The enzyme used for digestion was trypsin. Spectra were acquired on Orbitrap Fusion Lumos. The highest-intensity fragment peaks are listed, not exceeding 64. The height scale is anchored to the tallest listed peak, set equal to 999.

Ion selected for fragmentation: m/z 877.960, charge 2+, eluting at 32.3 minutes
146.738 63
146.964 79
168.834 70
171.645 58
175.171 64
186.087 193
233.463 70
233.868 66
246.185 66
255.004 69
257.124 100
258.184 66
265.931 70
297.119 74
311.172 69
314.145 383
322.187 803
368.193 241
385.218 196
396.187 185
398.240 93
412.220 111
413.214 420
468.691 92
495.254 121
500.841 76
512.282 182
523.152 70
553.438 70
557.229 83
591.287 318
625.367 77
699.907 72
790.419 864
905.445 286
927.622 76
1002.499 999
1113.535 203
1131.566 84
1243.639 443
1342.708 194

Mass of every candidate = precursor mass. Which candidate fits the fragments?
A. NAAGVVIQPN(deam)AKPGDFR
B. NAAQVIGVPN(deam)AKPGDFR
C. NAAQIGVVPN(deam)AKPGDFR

(A)
Matches among the b and y ions: 13 for A, 7 for B and 7 for C.

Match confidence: firm, 99%
Interpreted peaks: y2+ = 322.187, y5+ = 591.287, y7+ = 790.419, y8+ = 905.445, y9+ = 1002.499, y11+ = 1243.639, y12+ = 1342.708, b2+ = 186.087, b3+ = 257.124, b4+ = 314.145, b5+ = 413.214, b6+ = 512.282, b7+ = 625.367, y10-NH3+ = 1113.535, b4-NH3+ = 297.119, b5-NH3+ = 396.187, b6-NH3+ = 495.254, a5+ = 385.218, PN(deam)AK internal = 412.220